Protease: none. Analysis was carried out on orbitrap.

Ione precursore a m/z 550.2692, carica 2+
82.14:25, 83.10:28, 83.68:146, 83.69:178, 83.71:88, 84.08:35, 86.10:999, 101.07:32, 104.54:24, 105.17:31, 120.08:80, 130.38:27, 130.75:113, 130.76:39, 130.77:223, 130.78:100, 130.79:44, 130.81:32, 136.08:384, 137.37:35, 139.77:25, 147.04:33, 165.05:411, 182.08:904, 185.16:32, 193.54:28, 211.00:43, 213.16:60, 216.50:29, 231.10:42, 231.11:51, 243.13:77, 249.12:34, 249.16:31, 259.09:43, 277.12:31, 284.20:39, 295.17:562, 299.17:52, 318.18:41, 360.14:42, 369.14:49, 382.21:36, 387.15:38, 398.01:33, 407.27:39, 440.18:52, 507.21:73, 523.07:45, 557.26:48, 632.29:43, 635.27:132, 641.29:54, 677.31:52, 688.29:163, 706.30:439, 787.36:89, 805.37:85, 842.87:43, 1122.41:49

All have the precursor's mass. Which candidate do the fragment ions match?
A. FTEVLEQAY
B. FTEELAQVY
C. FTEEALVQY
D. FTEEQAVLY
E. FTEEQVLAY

Option D.

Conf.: 0.99
Matched peaks:
mz,ion
86.10,Imm-L/I
101.07,Imm-Q
120.08,Imm-F
136.08,Imm-Y
182.08,y1
185.16,int(VL-CO)
213.16,int(VL)
231.10,int(TE)
231.11,b2-H2O
249.12,b2
259.09,int(EE)
284.20,int(AVL)
295.17,y2
299.17,int(QAV)
360.14,int(TEE)
369.14,int(EEQ-H2O)
387.15,int(EEQ)
507.21,b4
635.27,b5
688.29,b6-H2O
706.30,b6
787.36,b7-H2O
805.37,b7